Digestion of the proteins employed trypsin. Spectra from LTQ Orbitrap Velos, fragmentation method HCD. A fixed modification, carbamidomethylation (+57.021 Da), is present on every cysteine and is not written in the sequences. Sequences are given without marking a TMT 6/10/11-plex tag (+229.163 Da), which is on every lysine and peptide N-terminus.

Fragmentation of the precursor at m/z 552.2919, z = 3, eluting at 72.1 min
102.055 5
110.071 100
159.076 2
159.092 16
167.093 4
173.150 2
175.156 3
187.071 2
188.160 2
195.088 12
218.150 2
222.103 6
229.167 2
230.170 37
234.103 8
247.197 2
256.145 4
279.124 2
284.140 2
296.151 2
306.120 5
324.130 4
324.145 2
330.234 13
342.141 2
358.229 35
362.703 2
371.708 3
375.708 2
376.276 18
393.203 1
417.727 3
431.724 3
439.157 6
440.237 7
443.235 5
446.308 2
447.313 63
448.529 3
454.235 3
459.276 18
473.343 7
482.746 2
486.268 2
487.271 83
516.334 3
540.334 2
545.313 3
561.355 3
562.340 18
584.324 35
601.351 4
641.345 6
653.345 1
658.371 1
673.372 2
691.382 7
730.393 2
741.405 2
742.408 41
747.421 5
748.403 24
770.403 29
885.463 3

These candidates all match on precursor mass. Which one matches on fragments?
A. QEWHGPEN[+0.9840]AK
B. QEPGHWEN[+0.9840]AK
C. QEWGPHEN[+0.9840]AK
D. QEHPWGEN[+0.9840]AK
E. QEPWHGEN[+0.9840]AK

Chosen: E (QEPWHGEN[+0.9840]AK). Tally of matched b and y ions: 7 for A, 9 for B, 7 for C, 9 for D and 13 for E.

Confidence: 0.99
Fragment ions: y1 (376.276), y2 (447.313), y3 (562.340), y4 (691.382), y5 (748.403), y6 (885.463), y6++ (443.235), b1 (358.229), b2 (487.271), b3 (584.324), b4 (770.403), b5++ (454.235), b6++ (482.746), y3-NH3 (545.313), y4-H2O (673.372), y5-H2O (730.393), a1 (330.234), a2 (459.276), a4 (742.408), internal-GE-CO (159.076), internal-HG-CO (167.093), internal-GE (187.071), internal-HG (195.088), internal-PW-CO (256.145), internal-PW (284.140), internal-WH-CO (296.151), internal-HGE-H2O (306.120), internal-HGE (324.130), internal-WH (324.145), internal-HGEN[+0.9840] (439.157), imm(E) (102.055), imm(H) (110.071), imm(W) (159.092), intact tag (230.170)